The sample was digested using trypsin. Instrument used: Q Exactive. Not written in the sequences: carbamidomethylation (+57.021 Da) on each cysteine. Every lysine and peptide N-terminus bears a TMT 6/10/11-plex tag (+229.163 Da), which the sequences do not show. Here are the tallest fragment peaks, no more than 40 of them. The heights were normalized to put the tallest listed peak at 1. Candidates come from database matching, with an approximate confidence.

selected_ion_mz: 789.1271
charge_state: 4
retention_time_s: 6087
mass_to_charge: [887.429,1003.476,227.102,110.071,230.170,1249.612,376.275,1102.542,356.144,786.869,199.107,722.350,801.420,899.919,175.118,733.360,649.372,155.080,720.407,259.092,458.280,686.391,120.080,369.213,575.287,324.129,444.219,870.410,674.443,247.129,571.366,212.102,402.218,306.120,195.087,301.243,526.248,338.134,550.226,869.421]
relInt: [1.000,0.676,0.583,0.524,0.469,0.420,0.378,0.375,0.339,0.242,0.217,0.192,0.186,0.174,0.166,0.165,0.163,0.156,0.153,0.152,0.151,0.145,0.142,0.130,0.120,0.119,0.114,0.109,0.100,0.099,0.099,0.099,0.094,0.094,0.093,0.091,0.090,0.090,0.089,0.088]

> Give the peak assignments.
175.118: y1, 575.287: y5, 733.360: y7, 887.429: y9, 444.219: y9 2+, 458.280: b2, 571.366: b3, 686.391: b4, 801.420: b5, 1003.476: b7, 1102.542: b8, 1249.612: b9, 722.350: b11 2+, 786.869: b12 2+, 899.919: b14 2+, 869.421: y9-H2O, 870.410: y9-NH3, 301.243: a1, 155.080: int. PG, 195.087: int. HG, 199.107: int. EP-CO, 212.102: int. PGG, 227.102: int. EP, 259.092: int. EE, 306.120: int. HGE-H2O, 324.129: int. HGE, 338.134: int. EPE-H2O, 356.144: int. EPE, 110.071: Imm-H, 120.080: Imm-F, 230.170: intact tag

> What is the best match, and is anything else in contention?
{"VELDDSDVFHGEPEPEELPGGTGSQQR": "firm"}

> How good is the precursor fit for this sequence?
Calc. m/z 789.1257, error +1.8 ppm.

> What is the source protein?
Rho guanine nucleotide exchange factor 11 (ARHGEF11, O15085), residues 1112 to 1138.